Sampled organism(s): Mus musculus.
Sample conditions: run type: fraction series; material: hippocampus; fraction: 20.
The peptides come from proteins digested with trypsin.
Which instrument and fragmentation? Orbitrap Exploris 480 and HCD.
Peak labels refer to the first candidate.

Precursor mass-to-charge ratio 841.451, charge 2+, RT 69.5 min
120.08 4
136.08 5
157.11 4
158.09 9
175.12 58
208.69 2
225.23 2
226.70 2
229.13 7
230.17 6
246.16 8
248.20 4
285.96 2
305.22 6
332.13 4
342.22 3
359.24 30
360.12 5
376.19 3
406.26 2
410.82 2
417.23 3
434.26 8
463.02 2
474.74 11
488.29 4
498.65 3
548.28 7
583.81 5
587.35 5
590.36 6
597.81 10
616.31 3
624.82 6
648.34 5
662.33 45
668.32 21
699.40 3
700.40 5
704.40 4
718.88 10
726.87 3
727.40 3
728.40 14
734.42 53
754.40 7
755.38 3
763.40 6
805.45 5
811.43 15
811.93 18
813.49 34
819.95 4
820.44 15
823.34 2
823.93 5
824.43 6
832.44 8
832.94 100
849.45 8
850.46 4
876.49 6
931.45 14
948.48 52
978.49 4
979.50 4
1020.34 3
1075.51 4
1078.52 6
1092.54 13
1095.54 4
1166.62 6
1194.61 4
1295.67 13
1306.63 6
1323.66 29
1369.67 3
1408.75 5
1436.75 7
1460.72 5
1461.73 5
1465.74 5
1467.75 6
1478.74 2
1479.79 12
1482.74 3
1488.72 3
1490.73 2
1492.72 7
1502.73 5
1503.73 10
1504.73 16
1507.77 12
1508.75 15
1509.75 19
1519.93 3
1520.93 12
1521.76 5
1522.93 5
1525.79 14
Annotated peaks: 175.12 is y1 +R, 246.16 is y2 +A, 359.24 is y3 +I, 488.29 is y4 +E, 587.35 is y5 +V, 734.42 is y6 +F, 849.45 is y7 +D, 978.49 is y8 +E, 1092.54 is y9 +N, 624.82 is y10 2+ +R, 434.26 is b1 +(+304.21)-E, 590.36 is b2 +R, 704.40 is b3 +N, 948.48 is b5 +ED, 474.74 is b5 2+, 1095.54 is b6 +F, 548.28 is b6 2+, 1194.61 is b7 +V, 597.81 is b7 2+, 1323.66 is b8 +E, 662.33 is b8 2+, 1436.75 is b9 +I, 718.88 is b9 2+, 1507.77 is b10 +A, 754.40 is b10 2+, 157.11 is y1-H2O, 158.09 is y1-NH3, 229.13 is y2-NH3, 342.22 is y3-NH3, 1075.51 is y9-NH3, 616.31 is y10-NH3 2+, 931.45 is b5-NH3, 1078.52 is b6-NH3, 1306.63 is b8-NH3, 406.26 is a1, 1166.62 is a7, 1295.67 is a8, 1408.75 is a9, 1479.79 is a10, 832.44 is precursor-H2O 2+, 832.94 is precursor-NH3 2+, 376.19 is int(FVE), 120.08 is immonium F, 305.22 is whole tag, 979.50 is y8 13C
Candidates, best first:
1. (+304.21)-ERNEDFVEIAR 99%
Modifications: a TMTpro tag on the N-terminus; Elemental formula: C66[13C]7H117N19[15N]2O24; Monoisotopic mass: 1680.8756 Da; Explained intensity: 62%; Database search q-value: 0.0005; Organism: Mus musculus; Measured neutral mass: 1680.887 Da